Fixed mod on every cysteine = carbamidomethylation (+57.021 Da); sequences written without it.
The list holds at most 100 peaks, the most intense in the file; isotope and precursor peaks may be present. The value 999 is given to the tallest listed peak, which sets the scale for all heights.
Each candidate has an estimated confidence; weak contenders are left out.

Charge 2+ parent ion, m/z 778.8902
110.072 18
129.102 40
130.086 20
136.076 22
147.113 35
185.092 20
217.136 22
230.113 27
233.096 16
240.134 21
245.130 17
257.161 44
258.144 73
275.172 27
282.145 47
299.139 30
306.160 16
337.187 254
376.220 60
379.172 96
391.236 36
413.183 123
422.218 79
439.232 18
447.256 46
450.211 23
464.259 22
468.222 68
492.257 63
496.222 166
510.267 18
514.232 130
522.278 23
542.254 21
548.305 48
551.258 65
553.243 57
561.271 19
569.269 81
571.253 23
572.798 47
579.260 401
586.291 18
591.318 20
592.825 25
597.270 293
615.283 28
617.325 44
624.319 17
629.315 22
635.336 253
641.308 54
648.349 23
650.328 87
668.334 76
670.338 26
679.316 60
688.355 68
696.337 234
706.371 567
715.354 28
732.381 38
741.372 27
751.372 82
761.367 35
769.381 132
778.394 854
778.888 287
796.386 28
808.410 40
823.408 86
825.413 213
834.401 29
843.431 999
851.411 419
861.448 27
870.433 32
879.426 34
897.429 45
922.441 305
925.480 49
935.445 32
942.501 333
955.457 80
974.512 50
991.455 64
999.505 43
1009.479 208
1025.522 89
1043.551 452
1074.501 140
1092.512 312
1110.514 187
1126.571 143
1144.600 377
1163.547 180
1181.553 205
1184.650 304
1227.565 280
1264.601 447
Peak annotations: 147.113 (y1) | 275.172 (y2) | 376.220 (y3) | 447.256 (y4) | 548.305 (y5) | 635.336 (y6) | 706.371 (y7) | 843.431 (y8) | 422.218 (y8++) | 942.501 (y9) | 1043.551 (y10) | 522.278 (y10++) | 1144.600 (y11) | 572.798 (y11++) | 282.145 (b3) | 413.183 (b4) | 514.232 (b5) | 615.283 (b6) | 851.411 (b8) | 922.441 (b9) | 1009.479 (b10) | 1110.514 (b11) | 1181.553 (b12) | 129.102 (y1-H2O) | 130.086 (y1-NH3) | 257.161 (y2-H2O) | 258.144 (y2-NH3) | 617.325 (y6-H2O) | 688.355 (y7-H2O) | 825.413 (y8-H2O) | 925.480 (y9-NH3) | 1025.522 (y10-H2O) | 1126.571 (y11-H2O) | 629.315 (y12-H2O++) | 496.222 (b5-H2O) | 597.270 (b6-H2O) | 696.337 (b7-H2O) | 991.455 (b10-H2O) | 1092.512 (b11-H2O) | 1163.547 (b12-H2O) | 1264.601 (b13-H2O) | 823.408 (a8) | 778.888 (parent++) | 217.136 (int(LM-CO)) | 230.113 (int(TQ)) | 233.096 (int(MT)) | 245.130 (int(LM)) | 439.232 (int(TTVH)) | 110.072 (imm(H))
Call: [Gln->pyro-Glu]-QGLMTTVHASTATQK
Probability: 0.99
Competing matches: none in contention
Modified residues: cyclisation to pyroglutamate on the N-terminus | Molecular formula: C65H109N19O23S | Precursor error: -0.4 ppm | Matched intensity: 66% | Bonds covered: 12 of 14 | Neutral mass: 1555.766 Da | Order taken from the database: Q1-L3

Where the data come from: Source organism: Polytomella sp. SAG 198.80. Sample details: strain: SAG 198.80; material: cells; medium: HBP medium with butyrate (1 gC/L); time: exponential growth phase. The digesting enzyme was trypsin. MS used: Q Exactive HF.